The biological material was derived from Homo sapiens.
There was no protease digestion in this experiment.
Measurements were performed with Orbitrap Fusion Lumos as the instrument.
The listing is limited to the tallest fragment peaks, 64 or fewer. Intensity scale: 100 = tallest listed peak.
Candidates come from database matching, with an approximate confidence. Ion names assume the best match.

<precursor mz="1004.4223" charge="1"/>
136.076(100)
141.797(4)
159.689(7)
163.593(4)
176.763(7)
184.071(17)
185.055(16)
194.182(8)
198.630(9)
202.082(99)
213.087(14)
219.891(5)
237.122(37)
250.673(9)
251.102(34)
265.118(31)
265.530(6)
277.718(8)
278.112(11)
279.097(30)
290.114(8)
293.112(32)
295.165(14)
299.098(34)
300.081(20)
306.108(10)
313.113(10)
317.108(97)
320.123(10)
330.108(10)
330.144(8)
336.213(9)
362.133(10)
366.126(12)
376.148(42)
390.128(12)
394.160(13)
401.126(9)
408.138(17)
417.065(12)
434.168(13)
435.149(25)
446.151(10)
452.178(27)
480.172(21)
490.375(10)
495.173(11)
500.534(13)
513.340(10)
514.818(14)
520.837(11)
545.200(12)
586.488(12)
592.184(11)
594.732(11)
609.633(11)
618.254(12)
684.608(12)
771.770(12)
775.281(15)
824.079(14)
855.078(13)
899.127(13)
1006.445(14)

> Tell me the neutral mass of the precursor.
With 1.00728 as the proton mass, (m/z − 1.00728) × 1 = 1003.415 Da.

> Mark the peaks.
immonium Y: 136.076
b_2: 202.082
y_2: 295.165
b_3: 317.108
int(YET-H2O): 376.148
int(DYE-H2O): 390.128
int(YET): 394.160
int(DYE): 408.138
a_4: 452.178
b_4: 480.172
int(SDYE): 495.173
b_5-NH3: 592.184

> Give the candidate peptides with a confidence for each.
* NSDYETYL (0.98)

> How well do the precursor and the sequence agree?
m/z (calc) = 1004.4207; error = +1.6 ppm.

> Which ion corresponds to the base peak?
The ion at m/z 136.076 is immonium Y, corresponding to the immonium ion of tyrosine.

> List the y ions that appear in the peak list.
y2.